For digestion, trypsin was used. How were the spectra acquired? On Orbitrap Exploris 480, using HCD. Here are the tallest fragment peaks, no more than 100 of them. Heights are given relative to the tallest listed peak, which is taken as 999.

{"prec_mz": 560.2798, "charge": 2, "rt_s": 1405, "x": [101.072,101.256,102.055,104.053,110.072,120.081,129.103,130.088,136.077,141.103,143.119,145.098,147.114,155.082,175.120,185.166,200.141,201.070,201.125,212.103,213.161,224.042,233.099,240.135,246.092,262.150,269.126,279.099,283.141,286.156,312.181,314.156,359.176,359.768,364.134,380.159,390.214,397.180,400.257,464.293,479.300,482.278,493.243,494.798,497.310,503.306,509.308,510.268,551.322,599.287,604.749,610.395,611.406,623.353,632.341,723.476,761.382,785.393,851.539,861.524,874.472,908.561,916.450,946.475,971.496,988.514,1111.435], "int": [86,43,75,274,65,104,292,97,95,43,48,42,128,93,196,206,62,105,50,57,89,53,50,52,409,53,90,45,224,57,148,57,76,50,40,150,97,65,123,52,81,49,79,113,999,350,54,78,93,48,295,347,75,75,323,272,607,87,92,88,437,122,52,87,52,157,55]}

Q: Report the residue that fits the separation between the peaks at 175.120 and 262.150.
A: Peak-to-peak difference 87.030; matches serine (S), residue mass 87.032.

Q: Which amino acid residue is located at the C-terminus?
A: Arginine (R)

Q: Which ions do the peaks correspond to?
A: {"y(1)": 175.120, "y(2)": 262.150, "y(3)": 390.214, "y(4)": 503.306, "y(5)": 632.341, "y(6)": 761.382, "y(7)": 874.472, "y(8)": 988.514, "b(2)": 246.092, "b(3)": 359.176, "y(8)-NH3": 971.496, "imm. Q": 101.072, "imm. E": 102.055, "imm. M": 104.053}

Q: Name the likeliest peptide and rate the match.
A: MNIEELQSR, 0.99

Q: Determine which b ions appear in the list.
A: b2 and b3.

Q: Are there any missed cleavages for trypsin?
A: Count: 0.

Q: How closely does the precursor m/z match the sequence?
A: Referenced to the computed m/z of 560.2768, the error is +5.4 ppm.

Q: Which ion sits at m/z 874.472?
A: That peak, m/z 874.472, is y(7): the last 7 residues (IEELQSR), charge 1+.